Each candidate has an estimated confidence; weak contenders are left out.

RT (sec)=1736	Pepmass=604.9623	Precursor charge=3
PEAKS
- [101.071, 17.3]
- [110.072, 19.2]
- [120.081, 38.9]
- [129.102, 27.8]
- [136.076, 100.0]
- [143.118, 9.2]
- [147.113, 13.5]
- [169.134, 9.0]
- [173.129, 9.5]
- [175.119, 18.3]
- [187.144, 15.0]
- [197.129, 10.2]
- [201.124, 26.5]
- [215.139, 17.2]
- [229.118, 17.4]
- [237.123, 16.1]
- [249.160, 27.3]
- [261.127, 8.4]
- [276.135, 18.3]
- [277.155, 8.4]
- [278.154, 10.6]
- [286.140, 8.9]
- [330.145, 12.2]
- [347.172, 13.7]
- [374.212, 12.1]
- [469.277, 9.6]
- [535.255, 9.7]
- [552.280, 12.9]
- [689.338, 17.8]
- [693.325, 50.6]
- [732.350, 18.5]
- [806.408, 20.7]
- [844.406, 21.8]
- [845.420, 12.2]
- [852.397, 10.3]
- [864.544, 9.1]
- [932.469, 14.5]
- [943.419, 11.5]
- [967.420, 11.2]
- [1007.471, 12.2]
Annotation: 147.11 y1 +K; 278.15 y2 +M; 535.26 y4 +EQ; 693.33 y6 +SA; 806.41 y7 +L; 229.12 b2 +VE; 286.14 b3 +G; 844.41 b8; 1007.47 b9 +Y; 129.10 y1-H2O; 261.13 y2-NH3; 201.12 a2; 249.16 internal-LY-CO; 277.16 internal-LY; 101.07 imm(Q); 136.08 imm(Y)
Ranking: {"VEGSKDDLYLSAEQMK": "confident"}
Modified residues: none
Formula: C77H125N19O29S
Theoretical neutral mass: 1811.8611 Da
Explained intensity: 52%
Bonds covered: 8 of 15
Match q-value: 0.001
Stretches of unproven order: V1-E2, S4-L8, S11-A12, E13-Q14

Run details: The protease used was trypsin. Acquisition was done on Q Exactive.